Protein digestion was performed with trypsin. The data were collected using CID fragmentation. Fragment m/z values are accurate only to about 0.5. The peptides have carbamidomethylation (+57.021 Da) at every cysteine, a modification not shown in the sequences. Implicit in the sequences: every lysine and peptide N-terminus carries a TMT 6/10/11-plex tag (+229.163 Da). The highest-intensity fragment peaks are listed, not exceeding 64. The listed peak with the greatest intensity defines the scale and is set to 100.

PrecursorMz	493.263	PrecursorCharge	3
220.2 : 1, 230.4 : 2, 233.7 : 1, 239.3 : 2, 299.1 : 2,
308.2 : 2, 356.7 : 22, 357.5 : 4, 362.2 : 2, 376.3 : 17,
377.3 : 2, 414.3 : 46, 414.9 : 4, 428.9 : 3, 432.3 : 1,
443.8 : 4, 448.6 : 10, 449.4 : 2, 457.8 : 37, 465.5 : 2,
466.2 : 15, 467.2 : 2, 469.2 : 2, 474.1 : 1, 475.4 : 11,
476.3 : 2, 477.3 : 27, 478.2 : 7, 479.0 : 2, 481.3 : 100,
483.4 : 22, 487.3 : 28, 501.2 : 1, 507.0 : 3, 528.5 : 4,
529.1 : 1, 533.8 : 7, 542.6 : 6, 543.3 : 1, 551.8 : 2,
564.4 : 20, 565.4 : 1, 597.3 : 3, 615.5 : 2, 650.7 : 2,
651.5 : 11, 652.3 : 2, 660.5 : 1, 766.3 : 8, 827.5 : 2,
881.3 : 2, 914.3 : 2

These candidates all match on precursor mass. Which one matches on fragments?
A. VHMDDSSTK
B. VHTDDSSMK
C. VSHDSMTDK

A, namely VHMDDSSTK. Matches (b and y ions) = 19 for A, 5 for B and 4 for C.

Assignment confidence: 0.99
Marked peaks:
- b5²⁺, 414.3
- b6²⁺, 457.8
- precursor-H2O³⁺, 487.3
- y2, 477.3
- b4²⁺, 356.7
- y3, 564.4
- y1, 376.3
- b2, 466.2
- y4, 651.5
- b6-H2O²⁺, 448.6
- y5, 766.3
- y2 M+1, 478.2
- b3, 597.3
- y7²⁺, 507.0
- y1 M+1, 377.3
- y6, 881.3
- y2²⁺, 239.3
- y4 M+1, 652.3
- b2 M+1, 467.2
- y3 M+1, 565.4